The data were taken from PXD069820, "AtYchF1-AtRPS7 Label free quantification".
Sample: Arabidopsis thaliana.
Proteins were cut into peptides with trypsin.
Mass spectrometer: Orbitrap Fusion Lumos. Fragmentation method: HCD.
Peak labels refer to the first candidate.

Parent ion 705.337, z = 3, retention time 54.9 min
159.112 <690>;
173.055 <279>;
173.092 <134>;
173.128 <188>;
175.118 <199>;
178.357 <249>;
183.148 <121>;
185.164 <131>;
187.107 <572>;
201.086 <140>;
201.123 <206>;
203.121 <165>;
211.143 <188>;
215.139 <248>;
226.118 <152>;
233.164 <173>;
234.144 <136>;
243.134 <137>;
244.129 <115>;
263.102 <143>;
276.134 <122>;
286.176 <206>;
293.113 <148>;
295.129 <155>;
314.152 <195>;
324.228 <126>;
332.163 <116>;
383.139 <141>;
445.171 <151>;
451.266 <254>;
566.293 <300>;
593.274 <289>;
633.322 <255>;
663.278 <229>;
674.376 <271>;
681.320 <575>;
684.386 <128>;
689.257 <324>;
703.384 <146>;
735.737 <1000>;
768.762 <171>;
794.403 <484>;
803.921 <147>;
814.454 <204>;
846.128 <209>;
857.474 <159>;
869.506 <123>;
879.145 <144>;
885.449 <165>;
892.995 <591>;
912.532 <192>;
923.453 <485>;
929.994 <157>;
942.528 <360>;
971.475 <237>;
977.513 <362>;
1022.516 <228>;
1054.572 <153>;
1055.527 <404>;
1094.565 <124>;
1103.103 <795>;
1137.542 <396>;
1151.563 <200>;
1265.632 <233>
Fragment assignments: y1 175.118, y3 451.266, y4 566.293, y5 681.320, y6 794.403, y7 923.453, y8 1022.516, y9 1137.542, y10 1265.632, y10²⁺ 633.322, y13²⁺ 803.921, y14²⁺ 885.449, y16²⁺ 971.475, b2 173.055
Top candidate: GDGDYELVKDVEIDDYLR
Match probability: 0.99
Other candidates: n/a
Molecular formula: C92H140N22O35; Calculated mass: 2112.9851 Da; Share of listed intensity explained: 26%; Backbone bonds with an ion: 12 of 17; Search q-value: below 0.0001; Order taken from the database: G1-D2, G3-D4, E6-V8, Y16-L17